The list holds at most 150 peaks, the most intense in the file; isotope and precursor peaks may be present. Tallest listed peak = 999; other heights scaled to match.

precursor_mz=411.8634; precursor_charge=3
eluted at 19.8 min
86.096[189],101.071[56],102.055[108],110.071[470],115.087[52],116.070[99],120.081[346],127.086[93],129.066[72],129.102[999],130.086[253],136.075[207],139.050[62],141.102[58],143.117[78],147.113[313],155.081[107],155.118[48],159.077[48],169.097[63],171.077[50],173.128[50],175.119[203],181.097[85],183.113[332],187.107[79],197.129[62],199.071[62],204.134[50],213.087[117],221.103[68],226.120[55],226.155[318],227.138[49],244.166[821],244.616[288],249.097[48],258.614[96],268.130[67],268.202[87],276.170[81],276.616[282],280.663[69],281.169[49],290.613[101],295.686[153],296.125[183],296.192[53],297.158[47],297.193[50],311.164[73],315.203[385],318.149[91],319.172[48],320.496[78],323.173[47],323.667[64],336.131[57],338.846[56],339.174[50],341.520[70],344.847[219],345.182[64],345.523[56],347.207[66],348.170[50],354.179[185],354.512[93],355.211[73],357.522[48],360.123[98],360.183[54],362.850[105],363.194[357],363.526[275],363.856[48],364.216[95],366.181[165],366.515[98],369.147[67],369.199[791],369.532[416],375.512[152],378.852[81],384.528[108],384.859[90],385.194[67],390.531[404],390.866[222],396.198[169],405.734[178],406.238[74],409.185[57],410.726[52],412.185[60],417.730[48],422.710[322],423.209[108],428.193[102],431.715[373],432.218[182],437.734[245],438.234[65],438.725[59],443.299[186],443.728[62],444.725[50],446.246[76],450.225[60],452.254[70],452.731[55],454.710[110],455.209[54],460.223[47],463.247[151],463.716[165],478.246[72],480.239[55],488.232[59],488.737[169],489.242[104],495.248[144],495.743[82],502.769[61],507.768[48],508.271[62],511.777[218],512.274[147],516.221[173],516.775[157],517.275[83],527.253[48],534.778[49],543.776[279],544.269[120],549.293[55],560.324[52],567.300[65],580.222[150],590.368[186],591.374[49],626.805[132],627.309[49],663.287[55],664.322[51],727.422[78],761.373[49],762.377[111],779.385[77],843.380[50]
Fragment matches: 147.11 -> y1, 244.17 -> y2, 315.20 -> y3, 443.30 -> y4, 590.37 -> y5, 295.69 -> y5++, 727.42 -> y6, 364.22 -> y6++, 437.73 -> y7++, 495.25 -> y8++, 543.78 -> y9++, 362.85 -> y9+++, 360.12 -> b3, 129.10 -> y1-H2O, 130.09 -> y1-NH3, 226.16 -> y2-H2O, 227.14 -> y2-NH3, 297.19 -> y3-H2O, 405.73 -> y7-CH4SO++, 463.25 -> y8-CH4SO++, 511.78 -> y9-CH4SO++, 181.10 -> b2-CH4SO, 296.13 -> b3-CH4SO, 580.22 -> b5-CH4SO, 390.53 -> p-CH4SO+++, 347.21 -> internal FKA, 110.07 -> imm H, 120.08 -> imm F, 390.87 -> p-CH4SO+++ iso1, 406.24 -> y7-CH4SO++ iso1, 438.23 -> y7++ iso1, 512.27 -> y9-CH4SO++ iso1, 591.37 -> y5 iso1
Assignment: M[Oxidation]PDM[Oxidation]HFKAPK
Confidence: confident, 99%
PTMs: oxidation on M1 and oxidation on M4 | Molecular formula: C54H84N14O15S2 | Precursor mass error: +0.1 ppm | Share of listed intensity explained: 38% | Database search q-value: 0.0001 | Species: Mus musculus | Measured neutral mass: 1232.568 Da | Residues the ladder does not order: none

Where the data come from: The biological material was derived from Mus musculus. Recorded for this sample: material: keratinocytes; genotype: Cre-inducible TurboID-MAP3K1 transgenic. Digestion enzyme: trypsin. The fragmentation method was HCD, and the measurements were made on Orbitrap Eclipse.